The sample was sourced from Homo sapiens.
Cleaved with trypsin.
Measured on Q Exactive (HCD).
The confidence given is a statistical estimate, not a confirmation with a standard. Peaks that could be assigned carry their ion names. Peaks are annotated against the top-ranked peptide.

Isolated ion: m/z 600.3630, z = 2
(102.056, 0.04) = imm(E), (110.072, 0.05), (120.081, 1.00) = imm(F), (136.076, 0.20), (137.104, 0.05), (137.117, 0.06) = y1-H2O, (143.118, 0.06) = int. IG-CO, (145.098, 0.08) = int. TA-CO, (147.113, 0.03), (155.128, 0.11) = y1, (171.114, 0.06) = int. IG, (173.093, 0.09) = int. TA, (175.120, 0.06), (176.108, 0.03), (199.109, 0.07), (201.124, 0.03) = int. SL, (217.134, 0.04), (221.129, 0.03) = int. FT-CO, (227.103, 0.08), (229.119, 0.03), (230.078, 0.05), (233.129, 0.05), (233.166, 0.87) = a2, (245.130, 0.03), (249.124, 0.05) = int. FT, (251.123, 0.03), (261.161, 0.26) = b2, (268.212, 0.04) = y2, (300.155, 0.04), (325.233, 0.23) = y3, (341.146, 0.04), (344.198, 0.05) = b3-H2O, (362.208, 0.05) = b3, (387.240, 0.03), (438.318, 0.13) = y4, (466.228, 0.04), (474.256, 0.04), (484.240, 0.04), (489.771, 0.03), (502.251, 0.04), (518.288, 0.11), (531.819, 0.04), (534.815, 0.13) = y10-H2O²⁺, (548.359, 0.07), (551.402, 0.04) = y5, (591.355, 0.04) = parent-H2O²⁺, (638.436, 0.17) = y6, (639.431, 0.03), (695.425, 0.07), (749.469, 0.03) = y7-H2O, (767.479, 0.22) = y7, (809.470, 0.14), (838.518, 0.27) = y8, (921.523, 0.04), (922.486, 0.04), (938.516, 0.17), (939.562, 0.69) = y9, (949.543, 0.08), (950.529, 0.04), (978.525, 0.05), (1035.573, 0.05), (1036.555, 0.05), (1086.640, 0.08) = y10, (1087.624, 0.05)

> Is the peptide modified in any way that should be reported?
The answer is yes: a heavy SILAC label on K11.

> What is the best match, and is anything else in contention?
1. LFTAESLIGLK[Label:13C(6)15N(2)] 99%